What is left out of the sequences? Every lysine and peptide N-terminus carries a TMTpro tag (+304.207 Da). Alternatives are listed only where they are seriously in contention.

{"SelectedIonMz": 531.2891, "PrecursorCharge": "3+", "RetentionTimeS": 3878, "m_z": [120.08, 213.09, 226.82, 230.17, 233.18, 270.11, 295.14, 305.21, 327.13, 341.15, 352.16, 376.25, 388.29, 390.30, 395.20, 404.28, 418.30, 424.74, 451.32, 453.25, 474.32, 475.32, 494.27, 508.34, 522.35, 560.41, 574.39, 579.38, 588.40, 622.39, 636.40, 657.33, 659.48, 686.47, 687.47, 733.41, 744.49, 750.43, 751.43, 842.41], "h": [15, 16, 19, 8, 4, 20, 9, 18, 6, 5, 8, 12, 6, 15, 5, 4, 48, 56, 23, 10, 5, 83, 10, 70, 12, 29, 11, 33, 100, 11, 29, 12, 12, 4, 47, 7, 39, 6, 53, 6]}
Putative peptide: AVFQNAYVGYR, probability 99%
Formula: C68[13C]7H111N17[15N]2O19 | Precursor mass error: -1.5 ppm | Explained intensity: 20% | Backbone bonds with an ion: 7 of 10 | Source protein: Ribosomal-protein-alanine acetyltransferase (Bd2558, Q6MK55) | Order not shown by the fragments: N5-A6, G9-R11
Ion assignments:
mz,ion
120.08,immonium F
305.21,cleaved tag
376.25,b1
395.20,y3
475.32,b2
494.27,y4
622.39,b3
657.33,y5
733.41,b4-NH3
842.41,y7

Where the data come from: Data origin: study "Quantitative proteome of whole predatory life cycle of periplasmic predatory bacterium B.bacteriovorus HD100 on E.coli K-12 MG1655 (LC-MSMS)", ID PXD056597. The sample comes from Bdellovibrio bacteriovorus HD100. The sample: strain: HD100 and K-12 MG1655; material: cell pellet; genotype: wild type; medium: Ca/HEPES buffer. Peptides were generated by digestion with trypsin. The spectra were recorded on Orbitrap Fusion Lumos.